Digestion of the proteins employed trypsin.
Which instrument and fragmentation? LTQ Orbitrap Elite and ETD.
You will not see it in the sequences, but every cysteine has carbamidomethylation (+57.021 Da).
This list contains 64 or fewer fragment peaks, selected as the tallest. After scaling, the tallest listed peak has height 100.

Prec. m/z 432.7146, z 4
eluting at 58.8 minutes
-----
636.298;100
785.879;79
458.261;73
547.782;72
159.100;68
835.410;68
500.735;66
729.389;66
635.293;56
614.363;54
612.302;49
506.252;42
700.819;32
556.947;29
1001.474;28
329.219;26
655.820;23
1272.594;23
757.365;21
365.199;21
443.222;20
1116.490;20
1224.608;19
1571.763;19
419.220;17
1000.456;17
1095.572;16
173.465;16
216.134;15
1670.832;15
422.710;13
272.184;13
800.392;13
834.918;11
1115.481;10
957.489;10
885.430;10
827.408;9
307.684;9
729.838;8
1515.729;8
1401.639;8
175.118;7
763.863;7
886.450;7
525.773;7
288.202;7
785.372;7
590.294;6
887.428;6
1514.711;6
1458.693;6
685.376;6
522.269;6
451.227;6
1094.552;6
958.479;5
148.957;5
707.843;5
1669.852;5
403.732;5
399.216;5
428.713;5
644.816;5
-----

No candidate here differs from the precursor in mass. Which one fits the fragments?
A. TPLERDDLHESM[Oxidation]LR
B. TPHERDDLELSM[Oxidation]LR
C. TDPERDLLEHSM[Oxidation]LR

A
The counts of c and z ions that match are 27 for A, 9 for B and 11 for C.

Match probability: 0.99
Explained peaks:
  175.118 y1 +R
  288.202 y2 +L
  522.269 y4 +SM[Oxidation]
  159.100 z1 +R
  272.184 z2 +L
  419.220 z3 +M[Oxidation]
  506.252 z4 +S
  635.293 z5 +E
  885.430 z7 +LH
  443.222 z7^2
  1000.456 z8 +D
  500.735 z8^2
  1115.481 z9 +D
  636.298 z10^2 +R
  700.819 z11^2 +E
  757.365 z12^2 +L
  216.134 c2 +TP
  329.219 c3 +L
  458.261 c4 +E
  614.363 c5 +R
  307.684 c5^2
  729.389 c6 +D
  365.199 c6^2
  422.710 c7^2 +D
  957.489 c8 +L
  1094.552 c9 +H
  547.782 c9^2
  612.302 c10^2 +E
  655.820 c11^2 +S
  785.879 c13^2 +M[Oxidation]L
  886.450 z7+H
  1001.474 z8+H
  1116.490 z9+H
  1272.594 z10+H
  1401.639 z11+H